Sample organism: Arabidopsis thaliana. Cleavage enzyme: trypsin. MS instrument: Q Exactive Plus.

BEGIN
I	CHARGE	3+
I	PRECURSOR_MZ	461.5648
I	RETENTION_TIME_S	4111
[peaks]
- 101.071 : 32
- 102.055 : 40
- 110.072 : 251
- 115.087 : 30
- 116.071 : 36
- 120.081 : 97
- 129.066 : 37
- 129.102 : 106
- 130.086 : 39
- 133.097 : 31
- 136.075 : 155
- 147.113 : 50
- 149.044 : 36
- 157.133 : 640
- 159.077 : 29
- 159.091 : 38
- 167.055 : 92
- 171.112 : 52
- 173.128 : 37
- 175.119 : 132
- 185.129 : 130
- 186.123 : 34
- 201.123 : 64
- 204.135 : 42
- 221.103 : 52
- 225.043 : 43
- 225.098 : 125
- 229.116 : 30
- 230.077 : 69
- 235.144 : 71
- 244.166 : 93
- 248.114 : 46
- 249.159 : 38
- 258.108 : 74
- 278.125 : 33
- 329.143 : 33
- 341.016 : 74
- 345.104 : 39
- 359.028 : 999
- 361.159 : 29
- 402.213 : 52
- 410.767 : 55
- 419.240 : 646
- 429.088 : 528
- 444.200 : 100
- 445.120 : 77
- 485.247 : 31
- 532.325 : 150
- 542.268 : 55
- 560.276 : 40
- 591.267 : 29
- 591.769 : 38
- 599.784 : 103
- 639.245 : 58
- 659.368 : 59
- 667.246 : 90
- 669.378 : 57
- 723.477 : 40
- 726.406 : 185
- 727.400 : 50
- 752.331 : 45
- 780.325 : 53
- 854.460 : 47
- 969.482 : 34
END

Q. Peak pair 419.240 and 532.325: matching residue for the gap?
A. The gap amounts to 113.085; the matching residue is leucine or isoleucine (L/I) at residue mass 113.084.

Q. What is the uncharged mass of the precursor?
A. Subtract 1.00728 from the m/z and multiply the result by 3: 1381.673 Da.

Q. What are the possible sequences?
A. ALDNDQGHIPFR
Confidence: almost certain, 99%

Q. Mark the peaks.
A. imm(Q) (101.071), imm(H) (110.072), imm(F) (120.081), a2 (157.133), y1 (175.119), b2 (185.129), internal DND (345.104), y3-NH3 (402.213), y3 (419.240), y8^2 (485.247), y4 (532.325), y9^2 (542.268), y10-NH3^2 (591.267), y10-NH3^2 13C (591.769), y10^2 (599.784), y5 (669.378), y6 (726.406), y7 (854.460), y8 (969.482)

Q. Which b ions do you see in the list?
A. b2.